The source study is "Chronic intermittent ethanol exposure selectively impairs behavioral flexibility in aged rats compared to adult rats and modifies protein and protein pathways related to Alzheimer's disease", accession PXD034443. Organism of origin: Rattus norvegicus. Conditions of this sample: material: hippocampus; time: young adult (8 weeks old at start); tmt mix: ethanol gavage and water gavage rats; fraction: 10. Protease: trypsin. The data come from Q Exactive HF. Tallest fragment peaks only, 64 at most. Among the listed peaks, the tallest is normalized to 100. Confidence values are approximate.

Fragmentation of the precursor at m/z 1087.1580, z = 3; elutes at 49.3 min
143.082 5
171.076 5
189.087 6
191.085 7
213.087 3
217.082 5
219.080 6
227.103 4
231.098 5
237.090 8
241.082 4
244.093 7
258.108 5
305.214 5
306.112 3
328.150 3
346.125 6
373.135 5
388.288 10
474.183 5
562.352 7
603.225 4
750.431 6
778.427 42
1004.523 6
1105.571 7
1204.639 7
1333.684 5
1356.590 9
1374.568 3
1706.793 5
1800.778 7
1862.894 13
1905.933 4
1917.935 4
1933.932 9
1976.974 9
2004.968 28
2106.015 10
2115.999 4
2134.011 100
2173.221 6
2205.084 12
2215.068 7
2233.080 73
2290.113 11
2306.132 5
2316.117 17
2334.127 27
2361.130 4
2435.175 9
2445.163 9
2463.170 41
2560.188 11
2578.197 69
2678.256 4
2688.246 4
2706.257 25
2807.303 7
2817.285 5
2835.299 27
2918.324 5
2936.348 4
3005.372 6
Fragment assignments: internal-AA = 143.08 | a2 = 189.09 | internal-ET-H2O = 213.09 | b2 = 217.08 | y2-H2O = 219.08 | internal-PE = 227.10 | internal-ET = 231.10 | y2 = 237.09 | internal-DQ = 244.09 | internal-QE = 258.11 | whole tag = 305.21 | y3-H2O = 306.11 | internal-PET = 328.15 | b3 = 346.13 | internal-EDQ = 373.14 | internal-TEDQ = 474.18 | internal-EK(+304.21) = 562.35 | a4 = 750.43 | b4 = 778.43 | b6 = 1004.52 | b7 = 1105.57 | b8 = 1204.64 | b9 = 1333.68 | b12 = 1706.79 | b13 = 1862.89 | a14 = 1905.93 | b14 = 1933.93 | a15 = 1976.97 | b15 = 2004.97 | a16 = 2106.02 | b16-H2O = 2116.00 | b16 = 2134.01 | a17 = 2205.08 | b17-H2O = 2215.07 | b17 = 2233.08 | a18 = 2306.13 | b18-H2O = 2316.12 | b18 = 2334.13 | a19 = 2435.18 | b19-H2O = 2445.16 | b19 = 2463.17 | b20-H2O = 2560.19 | b20 = 2578.20 | a21 = 2678.26 | b21-H2O = 2688.25 | b21 = 2706.26 | a22 = 2807.30 | b22-H2O = 2817.29 | b22 = 2835.30 | b23-H2O = 2918.32 | b23 = 2936.35 | b24-H2O = 3005.37
ID: SEEK(+304.21)PETVEEEDRAAEVTEDQETSMS
Certainty: firm, 99%
Runners-up: n/a
Mods: a TMTpro tag on K4
Calculated mass: 3258.4530 Da
Mass error: -0.3 ppm
Matched intensity: 91%
Backbone bonds with an ion: 20 of 25
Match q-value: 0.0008
Protein: Caytaxin (Atcay, Q1M168)
Location: 347-372
Order not shown by the fragments: S1-E2, P5-E6, E10-D12, M25-S26